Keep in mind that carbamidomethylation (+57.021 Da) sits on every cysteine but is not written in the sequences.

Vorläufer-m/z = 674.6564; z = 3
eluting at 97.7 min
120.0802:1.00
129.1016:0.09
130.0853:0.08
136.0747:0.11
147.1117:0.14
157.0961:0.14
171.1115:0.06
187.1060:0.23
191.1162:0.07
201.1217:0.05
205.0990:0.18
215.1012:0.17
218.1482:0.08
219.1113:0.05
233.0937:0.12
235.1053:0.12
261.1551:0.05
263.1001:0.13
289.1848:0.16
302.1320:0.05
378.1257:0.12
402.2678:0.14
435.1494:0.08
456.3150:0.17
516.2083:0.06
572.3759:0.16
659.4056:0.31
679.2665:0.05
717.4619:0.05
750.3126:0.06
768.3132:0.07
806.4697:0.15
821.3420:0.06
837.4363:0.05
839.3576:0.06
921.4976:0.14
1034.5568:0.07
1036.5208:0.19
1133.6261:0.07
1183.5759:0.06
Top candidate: TMSDVYAAFDDFSGILAAK, 99%
Precursor error: +1.1 ppm | Explained intensity: 87% | Bond coverage: 13 of 18 | Precursor neutral mass: 2020.947 Da | Order taken from the database: T1-M2, S3-D4, V5-A7, G14-I15
Assigned peaks:
120.0802 imm(F)
129.1016 y1-H2O
130.0853 y1-NH3
136.0747 imm(Y)
147.1117 y1
171.1115 internal-GI
187.1060 internal-DV-CO
191.1162 internal-AF-CO
201.1217 y2-NH3
205.0990 a2
215.1012 internal-DV
218.1482 y2
219.1113 internal-AF
233.0937 b2
235.1053 internal-YA
263.1001 internal-FD
289.1848 y3
302.1320 internal-SDV
378.1257 internal-FDD
402.2678 y4
435.1494 b4
516.2083 b5-H2O
572.3759 y6
659.4056 y7
679.2665 b6-H2O
750.3126 b7-H2O
768.3132 b7
806.4697 y8
821.3420 b8-H2O
839.3576 b8
921.4976 y9
1036.5208 y10

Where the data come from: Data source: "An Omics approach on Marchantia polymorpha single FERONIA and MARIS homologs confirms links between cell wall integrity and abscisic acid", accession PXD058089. Taxonomy: Marchantia polymorpha. Cleavage enzyme: trypsin. Which instrument and fragmentation? Q Exactive Plus and HCD.